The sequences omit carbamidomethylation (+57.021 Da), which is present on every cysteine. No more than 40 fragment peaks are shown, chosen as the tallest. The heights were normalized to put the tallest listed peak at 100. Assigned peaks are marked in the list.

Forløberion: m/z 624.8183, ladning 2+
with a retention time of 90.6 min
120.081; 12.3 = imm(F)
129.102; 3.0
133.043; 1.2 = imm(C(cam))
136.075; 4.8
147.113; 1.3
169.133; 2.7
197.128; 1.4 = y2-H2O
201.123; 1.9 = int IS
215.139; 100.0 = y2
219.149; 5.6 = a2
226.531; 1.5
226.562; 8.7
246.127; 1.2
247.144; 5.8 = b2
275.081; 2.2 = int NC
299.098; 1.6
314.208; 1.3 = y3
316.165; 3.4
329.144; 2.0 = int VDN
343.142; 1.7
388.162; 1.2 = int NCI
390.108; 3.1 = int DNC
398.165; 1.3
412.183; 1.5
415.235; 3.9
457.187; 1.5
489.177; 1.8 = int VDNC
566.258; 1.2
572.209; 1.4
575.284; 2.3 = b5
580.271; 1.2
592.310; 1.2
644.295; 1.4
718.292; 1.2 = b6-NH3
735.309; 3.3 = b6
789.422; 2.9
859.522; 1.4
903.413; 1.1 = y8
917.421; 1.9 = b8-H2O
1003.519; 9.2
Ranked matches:
1. FVVDNCISVPV	0.99
Error: +0.0 ppm
Bonds covered: 6 of 10
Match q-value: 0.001
From protein: ABC-type dipeptide transport system, periplasmic component (Ferpe_0761, H9UBI5)
Neutral mass: 1247.622 Da
Peptide ends: one end was not made by the enzyme
Stretches of unproven order: F1-V2, D4-N5, I7-S8, P10-V11

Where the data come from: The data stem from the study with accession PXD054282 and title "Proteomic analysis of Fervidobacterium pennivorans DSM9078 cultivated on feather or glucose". Sampled organism(s): Fervidobacterium pennivorans DSM 9078. The sample: strain: DSM 9078; genome: CP003260. The enzyme used for digestion was trypsin. Tandem mass spectra were obtained on Orbitrap Exploris 480.